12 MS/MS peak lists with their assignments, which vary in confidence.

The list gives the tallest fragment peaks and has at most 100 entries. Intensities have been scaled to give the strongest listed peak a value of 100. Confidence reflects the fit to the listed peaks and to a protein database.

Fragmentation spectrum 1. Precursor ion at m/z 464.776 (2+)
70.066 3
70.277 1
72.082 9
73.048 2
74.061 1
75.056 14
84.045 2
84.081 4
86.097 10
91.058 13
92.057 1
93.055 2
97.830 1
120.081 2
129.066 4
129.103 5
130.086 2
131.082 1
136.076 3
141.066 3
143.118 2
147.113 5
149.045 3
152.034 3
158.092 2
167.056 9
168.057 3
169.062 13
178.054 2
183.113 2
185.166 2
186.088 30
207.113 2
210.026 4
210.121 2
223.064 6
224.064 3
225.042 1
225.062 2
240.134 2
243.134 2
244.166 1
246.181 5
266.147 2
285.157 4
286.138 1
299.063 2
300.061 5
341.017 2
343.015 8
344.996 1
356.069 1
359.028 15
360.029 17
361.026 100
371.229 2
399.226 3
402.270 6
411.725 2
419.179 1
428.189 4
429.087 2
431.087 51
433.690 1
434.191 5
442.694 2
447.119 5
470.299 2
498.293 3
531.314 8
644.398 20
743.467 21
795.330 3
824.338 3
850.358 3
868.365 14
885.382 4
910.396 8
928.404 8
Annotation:
147.113: y1 +K
246.181: y2 +V
402.270: y4 +GV
531.314: y5 +E
644.398: y6 +L
743.467: y7 +V
186.088: b2 +GQ
285.157: b3 +V
129.103: y1-H2O
130.086: y1-NH3
169.062: b2-NH3
158.092: a2
286.138: int. EGV
399.226: int. VLEG
72.082: immonium V
84.045: immonium E-H2O
84.081: immonium K-NH3
86.097: immonium L/I
Top candidate: GQVLEGVVK (99%)
Observed mass: 927.537 Da

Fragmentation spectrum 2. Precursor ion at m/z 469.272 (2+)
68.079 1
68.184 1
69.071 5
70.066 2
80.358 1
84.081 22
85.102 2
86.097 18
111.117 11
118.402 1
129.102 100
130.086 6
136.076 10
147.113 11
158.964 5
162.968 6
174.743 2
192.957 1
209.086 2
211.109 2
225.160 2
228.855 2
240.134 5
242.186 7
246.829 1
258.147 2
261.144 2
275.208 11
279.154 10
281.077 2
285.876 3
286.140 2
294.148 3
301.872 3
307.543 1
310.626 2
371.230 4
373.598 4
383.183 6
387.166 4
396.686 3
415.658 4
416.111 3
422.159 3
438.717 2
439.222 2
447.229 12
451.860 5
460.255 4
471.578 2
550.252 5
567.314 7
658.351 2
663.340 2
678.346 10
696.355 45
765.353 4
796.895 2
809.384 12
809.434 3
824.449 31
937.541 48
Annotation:
147.113: y1 +K
275.208: y2 +K
567.314: y4 +YE
696.355: y5 +E
824.449: y6 +K
242.186: b2 +LK
371.230: b3 +E
663.340: b5 +YE
129.102: y1-H2O
130.086: y1-NH3
678.346: y5-H2O
225.160: b2-NH3
937.541: parent
422.159: int. EYE
550.252: int. KEYE
84.081: immonium K-NH3
86.097: immonium L/I
136.076: immonium Y
Top candidate: LKEYEKK (99%)
Observed mass: 936.529 Da

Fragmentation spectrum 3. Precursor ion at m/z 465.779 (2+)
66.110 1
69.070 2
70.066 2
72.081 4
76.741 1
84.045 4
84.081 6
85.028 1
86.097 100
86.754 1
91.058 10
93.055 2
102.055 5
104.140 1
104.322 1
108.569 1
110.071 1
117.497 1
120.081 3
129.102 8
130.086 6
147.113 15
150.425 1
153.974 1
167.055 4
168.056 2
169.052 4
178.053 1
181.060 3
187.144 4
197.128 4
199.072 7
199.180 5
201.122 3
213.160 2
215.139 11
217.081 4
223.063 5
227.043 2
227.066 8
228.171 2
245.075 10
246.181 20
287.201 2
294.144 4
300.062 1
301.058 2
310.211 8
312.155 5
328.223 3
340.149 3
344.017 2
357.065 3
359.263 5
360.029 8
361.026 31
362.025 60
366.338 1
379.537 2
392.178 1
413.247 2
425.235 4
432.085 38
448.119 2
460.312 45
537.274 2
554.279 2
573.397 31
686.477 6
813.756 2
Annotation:
147.113: y1 +K
246.181: y2 +V
359.263: y3 +I
460.312: y4 +T
573.397: y5 +I
287.201: y5++
686.477: y6 +I
245.075: b2 +ED
129.102: y1-H2O
130.086: y1-NH3
228.171: y2-H2O
227.066: b2-H2O
340.149: b3-H2O
554.279: b5-H2O
102.055: a1
217.081: a2
187.144: int. IT-CO
197.128: int. IT-H2O
213.160: int. IV
215.139: int. IT
310.211: int. IIT-H2O
328.223: int. IIT
72.081: immonium V
84.045: immonium E-H2O
84.081: immonium K-NH3
86.097: immonium L/I
Top candidate: EDIITIVK (99%)
Observed mass: 929.543 Da

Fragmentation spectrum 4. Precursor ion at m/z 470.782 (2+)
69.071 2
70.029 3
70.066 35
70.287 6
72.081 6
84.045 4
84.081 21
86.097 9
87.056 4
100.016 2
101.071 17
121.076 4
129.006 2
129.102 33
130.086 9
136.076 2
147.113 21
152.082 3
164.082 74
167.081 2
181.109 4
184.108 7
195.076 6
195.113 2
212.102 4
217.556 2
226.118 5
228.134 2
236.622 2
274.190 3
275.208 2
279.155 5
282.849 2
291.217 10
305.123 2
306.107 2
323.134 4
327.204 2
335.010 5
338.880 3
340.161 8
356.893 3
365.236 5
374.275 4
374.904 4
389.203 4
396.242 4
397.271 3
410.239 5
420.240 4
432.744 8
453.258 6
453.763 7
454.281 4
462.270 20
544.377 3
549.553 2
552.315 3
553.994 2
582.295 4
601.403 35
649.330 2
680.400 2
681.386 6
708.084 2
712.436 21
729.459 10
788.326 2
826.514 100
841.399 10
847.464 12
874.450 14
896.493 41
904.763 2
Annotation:
147.113: y1 +K
275.208: y2 +K
374.275: y3 +V
544.377: y5 +GI
601.403: y6 +G
729.459: y7 +Q
365.236: y7++
826.514: y8 +P
212.102: b2 +NP
340.161: b3 +Q
129.102: y1-H2O
130.086: y1-NH3
712.436: y7-NH3
195.076: b2-NH3
323.134: b3-NH3
649.330: b7-NH3
87.056: a1
184.108: a2
462.270: parent-NH3++
226.118: int. PQ
228.134: int. GGI
327.204: int. GGIV
552.315: int. PQGGIV
70.066: immonium P
72.081: immonium V
84.045: immonium Q-NH3
84.081: immonium K-NH3
86.097: immonium L/I
101.071: immonium Q
Top candidate: NPQGGIVKK (99%)
Observed mass: 939.549 Da

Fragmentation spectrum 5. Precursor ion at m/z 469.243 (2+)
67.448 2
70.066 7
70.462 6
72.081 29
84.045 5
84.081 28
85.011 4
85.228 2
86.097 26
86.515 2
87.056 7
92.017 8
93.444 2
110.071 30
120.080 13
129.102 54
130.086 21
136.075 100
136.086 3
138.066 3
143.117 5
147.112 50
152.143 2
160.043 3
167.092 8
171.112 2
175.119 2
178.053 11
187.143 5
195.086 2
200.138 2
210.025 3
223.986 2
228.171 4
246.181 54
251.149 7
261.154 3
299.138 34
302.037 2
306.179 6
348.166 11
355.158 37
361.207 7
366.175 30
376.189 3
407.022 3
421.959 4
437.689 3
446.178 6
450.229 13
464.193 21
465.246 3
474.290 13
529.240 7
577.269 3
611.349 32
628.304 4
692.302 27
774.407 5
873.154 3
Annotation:
147.112: y1 +K
246.181: y2 +V
361.207: y3 +D
474.290: y4 +L
611.349: y5 +H
306.179: y5++
774.407: y6 +Y
464.193: b3 +YYH
577.269: b4 +L
692.302: b5 +D
129.102: y1-H2O
130.086: y1-NH3
228.171: y2-H2O
446.178: b3-H2O
299.138: a2
251.149: int. HL
366.175: int. HLD
465.246: int. HLDV
529.240: int. YHLD
72.081: immonium V
84.081: immonium K-NH3
86.097: immonium L/I
110.071: immonium H
136.075: immonium Y
Top candidate: YYHLDVK (99%)
Observed mass: 936.471 Da

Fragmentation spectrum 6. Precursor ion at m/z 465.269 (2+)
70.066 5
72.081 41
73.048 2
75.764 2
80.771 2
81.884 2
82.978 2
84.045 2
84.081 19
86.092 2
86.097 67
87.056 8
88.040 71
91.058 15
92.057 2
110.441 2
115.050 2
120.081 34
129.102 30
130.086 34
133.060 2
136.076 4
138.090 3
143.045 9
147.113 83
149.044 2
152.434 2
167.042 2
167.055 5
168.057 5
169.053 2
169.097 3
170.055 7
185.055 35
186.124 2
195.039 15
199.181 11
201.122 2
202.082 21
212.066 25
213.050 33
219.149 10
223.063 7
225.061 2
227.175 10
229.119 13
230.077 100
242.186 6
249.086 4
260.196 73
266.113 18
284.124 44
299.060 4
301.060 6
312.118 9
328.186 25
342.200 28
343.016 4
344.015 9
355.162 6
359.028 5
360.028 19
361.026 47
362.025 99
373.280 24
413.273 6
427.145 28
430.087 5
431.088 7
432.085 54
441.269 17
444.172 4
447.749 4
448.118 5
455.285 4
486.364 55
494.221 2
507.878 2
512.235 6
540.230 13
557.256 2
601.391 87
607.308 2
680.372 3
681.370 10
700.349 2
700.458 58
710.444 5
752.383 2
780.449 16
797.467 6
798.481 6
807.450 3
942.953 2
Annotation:
147.113: y1 +K
260.196: y2 +I
373.280: y3 +I
486.364: y4 +L
601.391: y5 +D
700.458: y6 +V
230.077: b2 +DN
444.172: b4 +VD
557.256: b5 +L
129.102: y1-H2O
130.086: y1-NH3
242.186: y2-H2O
212.066: b2-H2O
213.050: b2-NH3
312.118: b3-NH3
427.145: b4-NH3
540.230: b5-NH3
88.040: a1
202.082: a2
199.181: int. LI-CO
201.122: int. DL-CO
227.175: int. LI
229.119: int. DL
328.186: int. VDL
342.200: int. DLI
441.269: int. VDLI
455.285: int. DLII
72.081: immonium V
84.081: immonium K-NH3
86.097: immonium L/I
87.056: immonium N
Top candidate: DNVDLIIK (99%)
Observed mass: 928.523 Da

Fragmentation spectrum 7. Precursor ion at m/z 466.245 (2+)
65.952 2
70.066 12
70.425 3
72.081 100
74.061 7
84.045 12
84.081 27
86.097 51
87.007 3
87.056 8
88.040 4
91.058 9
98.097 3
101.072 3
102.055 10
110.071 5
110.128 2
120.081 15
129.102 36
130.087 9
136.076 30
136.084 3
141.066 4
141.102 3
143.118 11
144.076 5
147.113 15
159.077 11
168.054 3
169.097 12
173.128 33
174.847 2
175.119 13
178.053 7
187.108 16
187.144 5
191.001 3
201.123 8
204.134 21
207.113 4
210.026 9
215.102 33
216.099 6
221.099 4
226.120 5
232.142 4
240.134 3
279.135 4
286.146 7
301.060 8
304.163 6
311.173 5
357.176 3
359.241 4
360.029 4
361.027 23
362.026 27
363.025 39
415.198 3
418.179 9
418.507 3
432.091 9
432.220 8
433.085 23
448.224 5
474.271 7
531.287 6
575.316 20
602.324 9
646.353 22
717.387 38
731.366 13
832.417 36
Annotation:
175.119: y1 +R
359.241: y3 +LA
474.271: y4 +D
575.316: y5 +T
646.353: y6 +A
717.387: y7 +A
832.417: y8 +D
215.102: b2 +VD
357.176: b4 +AA
187.108: a2
72.081: immonium V
74.061: immonium T
86.097: immonium L/I
88.040: immonium D
Top candidate: VDAATDLAR (99%)
Observed mass: 930.475 Da

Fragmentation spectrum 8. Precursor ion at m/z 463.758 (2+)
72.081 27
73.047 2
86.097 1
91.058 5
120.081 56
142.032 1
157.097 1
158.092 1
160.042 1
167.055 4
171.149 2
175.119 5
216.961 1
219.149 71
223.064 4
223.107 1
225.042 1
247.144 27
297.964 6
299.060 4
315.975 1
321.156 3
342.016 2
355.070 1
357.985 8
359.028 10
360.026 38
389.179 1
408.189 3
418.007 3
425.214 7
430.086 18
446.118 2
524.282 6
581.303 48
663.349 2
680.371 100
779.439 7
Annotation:
175.119: y1 +R
425.214: y3 +SY
524.282: y4 +V
581.303: y5 +G
680.371: y6 +V
779.439: y7 +V
247.144: b2 +FV
158.092: y1-NH3
321.156: y2-NH3
408.189: y3-NH3
663.349: y6-NH3
219.149: a2
157.097: int. VG
72.081: immonium V
120.081: immonium F
Top candidate: FVVGVSYR (99%)
Observed mass: 925.501 Da

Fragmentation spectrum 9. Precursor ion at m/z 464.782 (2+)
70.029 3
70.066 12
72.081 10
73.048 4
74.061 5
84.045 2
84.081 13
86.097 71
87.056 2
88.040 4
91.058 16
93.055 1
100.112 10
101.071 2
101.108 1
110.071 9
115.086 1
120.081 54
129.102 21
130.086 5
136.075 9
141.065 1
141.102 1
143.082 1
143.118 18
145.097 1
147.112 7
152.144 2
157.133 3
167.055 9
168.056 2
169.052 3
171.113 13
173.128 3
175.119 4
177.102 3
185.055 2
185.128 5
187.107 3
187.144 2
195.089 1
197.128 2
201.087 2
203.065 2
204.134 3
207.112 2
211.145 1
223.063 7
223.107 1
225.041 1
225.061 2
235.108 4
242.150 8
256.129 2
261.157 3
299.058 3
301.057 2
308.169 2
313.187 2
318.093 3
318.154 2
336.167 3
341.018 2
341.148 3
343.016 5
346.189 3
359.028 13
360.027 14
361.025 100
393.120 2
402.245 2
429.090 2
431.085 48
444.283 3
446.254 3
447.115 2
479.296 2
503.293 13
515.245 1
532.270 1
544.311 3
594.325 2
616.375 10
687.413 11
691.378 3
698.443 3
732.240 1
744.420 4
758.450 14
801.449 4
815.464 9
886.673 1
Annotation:
175.119: y1 +R
402.245: y3 +LN
503.293: y4 +T
616.375: y5 +L
687.413: y6 +A
758.450: y7 +A
171.113: b2 +GL
242.150: b3 +A
313.187: b4 +A
143.118: a2
74.061: immonium T
86.097: immonium L/I
87.056: immonium N
Top candidate: GLAALTLNR (50%); GLAAITLNR (50%)
Observed mass: 927.549 Da

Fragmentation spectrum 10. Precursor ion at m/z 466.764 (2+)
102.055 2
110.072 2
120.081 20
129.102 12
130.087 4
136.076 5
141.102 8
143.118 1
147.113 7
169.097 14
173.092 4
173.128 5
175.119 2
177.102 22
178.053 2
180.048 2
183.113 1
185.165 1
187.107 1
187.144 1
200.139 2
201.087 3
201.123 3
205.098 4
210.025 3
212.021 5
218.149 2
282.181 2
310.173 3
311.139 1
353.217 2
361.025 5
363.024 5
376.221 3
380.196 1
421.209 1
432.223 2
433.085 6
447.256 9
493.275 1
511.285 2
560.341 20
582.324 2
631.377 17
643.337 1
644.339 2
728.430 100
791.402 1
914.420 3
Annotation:
147.113: y1 +K
218.149: y2 +A
376.221: y4 +SA
447.256: y5 +A
560.341: y6 +I
631.377: y7 +A
728.430: y8 +P
205.098: b2 +GF
644.339: b7
129.102: y1-H2O
130.087: y1-NH3
200.139: y2-H2O
201.123: y2-NH3
177.102: a2
141.102: int. PA-CO
169.097: int. PA
282.181: int. PAI
353.217: int. PAIA
511.285: int. PAIASA
120.081: immonium F
Top candidate: GFPAIASAAK (99%)
Observed mass: 931.513 Da

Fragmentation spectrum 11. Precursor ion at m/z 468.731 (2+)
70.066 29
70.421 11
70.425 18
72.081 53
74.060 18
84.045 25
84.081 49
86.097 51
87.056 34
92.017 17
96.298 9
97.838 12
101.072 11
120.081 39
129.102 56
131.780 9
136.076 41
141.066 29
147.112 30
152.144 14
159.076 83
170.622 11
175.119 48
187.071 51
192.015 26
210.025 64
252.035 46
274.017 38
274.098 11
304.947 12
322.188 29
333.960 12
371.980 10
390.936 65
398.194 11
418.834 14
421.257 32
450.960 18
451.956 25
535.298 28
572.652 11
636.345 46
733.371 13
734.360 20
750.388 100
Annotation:
175.119: y1 +R
322.188: y2 +F
421.257: y3 +V
535.298: y4 +N
636.345: y5 +T
750.388: y6 +N
187.071: b2 +GE
159.076: a2
72.081: immonium V
74.060: immonium T
84.045: immonium E-H2O
87.056: immonium N
120.081: immonium F
Top candidate: GENTNVFR (99%)
Observed mass: 935.447 Da

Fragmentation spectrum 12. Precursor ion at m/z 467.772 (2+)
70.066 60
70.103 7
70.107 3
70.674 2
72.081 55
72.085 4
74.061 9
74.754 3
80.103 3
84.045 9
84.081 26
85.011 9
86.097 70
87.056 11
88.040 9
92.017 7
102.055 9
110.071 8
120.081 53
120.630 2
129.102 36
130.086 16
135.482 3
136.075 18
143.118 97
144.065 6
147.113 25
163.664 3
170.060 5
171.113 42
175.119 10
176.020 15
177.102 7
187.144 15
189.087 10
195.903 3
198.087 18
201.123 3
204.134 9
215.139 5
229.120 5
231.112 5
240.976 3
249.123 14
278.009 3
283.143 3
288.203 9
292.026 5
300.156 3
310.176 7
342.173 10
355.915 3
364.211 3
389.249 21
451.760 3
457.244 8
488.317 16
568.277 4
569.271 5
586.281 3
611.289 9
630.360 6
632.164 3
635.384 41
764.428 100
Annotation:
175.119: y1 +R
288.203: y2 +I
389.249: y3 +T
488.317: y4 +V
635.384: y5 +F
764.428: y6 +E
171.113: b2 +AV
300.156: b3 +E
143.118: a2
187.144: int. TI-CO
201.123: int. VT
215.139: int. TI
229.120: int. VE
72.081: immonium V
74.061: immonium T
84.045: immonium E-H2O
86.097: immonium L/I
102.055: immonium E
120.081: immonium F
Top candidate: AVEFVTIR (99%)
Observed mass: 933.529 Da

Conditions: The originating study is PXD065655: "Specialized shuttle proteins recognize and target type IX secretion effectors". The sample is from Flavobacterium johnsoniae. Sample conditions: strain: CJ1827 (streptomycin-resistant derivative of ATCC 17061); material: cell lysate; medium: Casitone Yeast Extract (CYE); extract: anti-GFP co-immunoprecipitation after DSSO cross-linking. Digested with trypsin. Instrument: Q Exactive Plus. Note that fragments of known charge are reported as if singly charged.